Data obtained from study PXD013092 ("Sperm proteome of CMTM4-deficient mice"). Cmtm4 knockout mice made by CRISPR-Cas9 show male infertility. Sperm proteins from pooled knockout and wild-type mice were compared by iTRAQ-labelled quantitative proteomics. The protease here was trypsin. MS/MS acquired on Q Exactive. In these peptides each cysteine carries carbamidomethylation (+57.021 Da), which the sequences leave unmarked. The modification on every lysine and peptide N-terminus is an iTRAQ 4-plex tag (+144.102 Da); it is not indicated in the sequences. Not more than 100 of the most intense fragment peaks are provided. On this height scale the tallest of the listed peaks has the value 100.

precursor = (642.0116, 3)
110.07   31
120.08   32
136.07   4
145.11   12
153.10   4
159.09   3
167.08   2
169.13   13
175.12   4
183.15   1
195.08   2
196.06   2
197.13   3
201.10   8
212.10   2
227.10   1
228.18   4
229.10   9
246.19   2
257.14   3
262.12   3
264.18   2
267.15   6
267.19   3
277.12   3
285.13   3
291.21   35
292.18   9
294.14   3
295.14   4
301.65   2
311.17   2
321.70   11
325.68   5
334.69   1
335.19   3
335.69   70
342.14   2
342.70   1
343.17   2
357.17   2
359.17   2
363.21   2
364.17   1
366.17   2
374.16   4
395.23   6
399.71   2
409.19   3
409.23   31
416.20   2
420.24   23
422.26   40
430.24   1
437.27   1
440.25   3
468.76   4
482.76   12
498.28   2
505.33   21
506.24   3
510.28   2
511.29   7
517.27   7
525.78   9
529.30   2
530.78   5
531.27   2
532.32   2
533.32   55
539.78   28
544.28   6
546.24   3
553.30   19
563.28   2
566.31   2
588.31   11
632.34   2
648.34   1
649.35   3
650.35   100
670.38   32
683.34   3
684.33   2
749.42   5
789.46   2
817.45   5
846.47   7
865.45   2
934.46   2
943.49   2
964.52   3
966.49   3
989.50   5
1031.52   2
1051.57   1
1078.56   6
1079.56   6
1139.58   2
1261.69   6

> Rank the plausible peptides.
FAGLHFFNPVPMMK
P(correct): 0.99

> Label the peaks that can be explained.
650.35: y4
335.69: b5++
533.32: b4
422.26: y2
291.21: y1
670.38: b5
120.08: imm(F)
409.23: b6++
110.07: imm(H)
539.78: b8++
420.24: b3
505.33: a4
553.30: y3
169.13: internal PV-CO
482.76: b7++
145.11: whole tag
588.31: b9++
229.10: internal PM
292.18: b1
201.10: internal PM-CO
846.47: y6
1079.56: b8 iso1
1078.56: b8
267.15: internal FF-CO
530.78: b8-H2O++
325.68: y4++
749.42: y5
817.45: b6
295.14: internal FF
262.12: internal FN
964.52: b7
197.13: internal PV
409.19: internal FFN
285.13: internal HF
546.24: internal HFFN
257.14: internal HF-CO
506.24: internal FFNP
359.17: internal FNP
311.17: internal NPV
212.10: internal NP
264.18: a1
943.49: y7-NH3
632.34: y4-H2O
531.27: b8-NH3++
363.21: b2